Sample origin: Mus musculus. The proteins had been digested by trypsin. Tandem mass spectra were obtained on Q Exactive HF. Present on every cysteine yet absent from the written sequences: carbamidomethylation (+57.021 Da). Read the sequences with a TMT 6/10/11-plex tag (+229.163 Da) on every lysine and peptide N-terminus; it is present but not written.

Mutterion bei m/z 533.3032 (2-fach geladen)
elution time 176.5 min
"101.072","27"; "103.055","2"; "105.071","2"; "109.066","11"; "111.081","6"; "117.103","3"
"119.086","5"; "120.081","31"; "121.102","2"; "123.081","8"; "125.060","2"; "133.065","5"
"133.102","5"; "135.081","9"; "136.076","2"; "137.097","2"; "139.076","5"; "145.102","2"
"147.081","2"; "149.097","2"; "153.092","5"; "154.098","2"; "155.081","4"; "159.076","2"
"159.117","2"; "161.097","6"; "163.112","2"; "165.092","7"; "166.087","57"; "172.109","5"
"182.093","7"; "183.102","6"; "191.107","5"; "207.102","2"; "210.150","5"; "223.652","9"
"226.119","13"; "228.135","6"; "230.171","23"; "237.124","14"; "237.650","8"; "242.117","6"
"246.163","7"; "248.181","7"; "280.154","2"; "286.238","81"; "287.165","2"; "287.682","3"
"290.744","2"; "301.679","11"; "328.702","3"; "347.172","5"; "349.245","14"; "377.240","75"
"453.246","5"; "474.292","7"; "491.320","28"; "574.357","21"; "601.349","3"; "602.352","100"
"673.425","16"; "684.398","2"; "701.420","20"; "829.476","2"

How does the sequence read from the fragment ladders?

A neutral mass of 1064.592 Da follows from the precursor at m/z 533.3032 with charge 2+.

b-ion ladder, read starting at the N-terminus, from a single proton (1.007):
b1 377.240: +376.233 = F with the terminal +229.16
b2 474.292: +97.052 = P
b3 602.352: +128.060 = Q
b4 701.420: +99.068 = V
b5 829.476: +128.056 = Q
From the final b ion to the full peptide (MH+, water subtracted): 218.11 = tentatively A + F, order unknown

What the steps support is FPQVQ(218.11 Da); they leave the rest open.

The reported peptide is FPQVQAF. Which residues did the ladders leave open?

218.11: AF, 218.106 by calculation
The peptide's calculated mass is 1064.586 Da.

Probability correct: 98%
Peaks accounted for: 101.072 [Imm-Q], 120.081 [Imm-F], 166.087 [y1], 226.119 [internal-PQ], 228.135 [internal-QV], 230.171 [intact tag], 237.124 [y2], 347.172 [y3-H2O], 349.245 [a1], 377.240 [b1], 453.246 [internal-PQVQ], 474.292 [b2], 574.357 [a3], 602.352 [b3], 673.425 [a4], 684.398 [b4-NH3], 701.420 [b4], 829.476 [b5]